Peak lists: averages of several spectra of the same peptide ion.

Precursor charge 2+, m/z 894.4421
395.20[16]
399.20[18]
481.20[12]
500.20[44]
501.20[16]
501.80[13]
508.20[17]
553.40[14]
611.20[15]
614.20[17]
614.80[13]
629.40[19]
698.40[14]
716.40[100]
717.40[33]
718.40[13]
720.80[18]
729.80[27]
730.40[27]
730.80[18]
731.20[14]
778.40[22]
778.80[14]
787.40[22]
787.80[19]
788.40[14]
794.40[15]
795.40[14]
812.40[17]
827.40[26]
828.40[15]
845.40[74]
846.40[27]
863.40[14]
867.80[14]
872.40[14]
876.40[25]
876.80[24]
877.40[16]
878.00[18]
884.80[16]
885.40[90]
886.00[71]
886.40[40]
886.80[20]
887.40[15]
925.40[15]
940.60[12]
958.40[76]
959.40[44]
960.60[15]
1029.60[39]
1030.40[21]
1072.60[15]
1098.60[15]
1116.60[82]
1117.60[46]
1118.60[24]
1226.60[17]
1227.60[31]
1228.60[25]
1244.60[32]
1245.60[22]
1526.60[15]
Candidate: TIDTLQSALESETHSR, probability 99%
Calculated mass: 1786.8697 Da
Order not shown by the fragments: T1-I2, T4-L5, H14-R16
Annotated peaks: 399.20: y3+; 500.20: y4+; 501.20: y4+ M+1; 629.40: y5+; 716.40: y6+; 717.40: y6+ M+1; 729.80: y13++; 787.40: y14++; 812.40: b8-H2O+; 827.40: y7-H2O+; 845.40: y7+; 846.40: y7+ M+1; 885.40: p-H2O++; 958.40: y8+; 959.40: y8+ M+1; 1029.60: y9+; 1030.40: y9+ M+1; 1072.60: b10+; 1116.60: y10+; 1117.60: y10+ M+1; 1226.60: y11-H2O+; 1227.60: y11-NH3+; 1228.60: y11-NH3+ M+1; 1244.60: y11+; 1245.60: y11+ M+1

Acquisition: The sample was obtained from Danio rerio. The method of fragmentation was CID. Fragments were measured at unit resolution, so match them within 0.5 m/z.